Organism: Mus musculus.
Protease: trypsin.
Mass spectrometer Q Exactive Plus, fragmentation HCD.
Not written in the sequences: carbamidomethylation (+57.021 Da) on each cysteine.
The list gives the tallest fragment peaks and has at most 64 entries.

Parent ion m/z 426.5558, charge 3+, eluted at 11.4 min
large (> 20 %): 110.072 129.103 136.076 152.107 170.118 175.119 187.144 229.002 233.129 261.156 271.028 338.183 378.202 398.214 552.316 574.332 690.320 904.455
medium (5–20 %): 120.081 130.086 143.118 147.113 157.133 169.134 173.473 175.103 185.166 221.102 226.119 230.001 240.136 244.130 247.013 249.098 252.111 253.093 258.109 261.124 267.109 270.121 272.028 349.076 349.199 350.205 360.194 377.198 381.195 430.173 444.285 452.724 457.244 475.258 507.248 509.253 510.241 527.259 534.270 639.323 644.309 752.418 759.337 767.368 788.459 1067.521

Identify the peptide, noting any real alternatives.
IPYK(+86.04)YEHNK, probability 0.90

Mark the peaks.
110.072  imm. H
129.103  y1-H2O
130.086  y1-NH3
136.076  imm. Y
147.113  y1
244.130  y2-NH3
261.156  y2
381.195  y3-NH3
398.214  y3
430.173  int(YEH)
452.724  y6++
475.258  int(PYK(+86.04))
507.248  int(K(+86.04)YE)
509.253  b7++
527.259  y4
534.270  y7++
644.309  int(K(+86.04)YEH)
690.320  y5
767.368  int(PYK(+86.04)YE)
904.455  y6
1067.521  y7

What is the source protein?
Guanine nucleotide-binding protein G(q) subunit alpha (Gnaq, P21279), residues 99 to 107.

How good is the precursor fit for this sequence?
Theory gives m/z 426.5557; the error is then +0.3 ppm.

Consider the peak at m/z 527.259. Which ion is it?
m/z 527.259 represents y4, namely the last 4 residues (EHNK), charge 1+.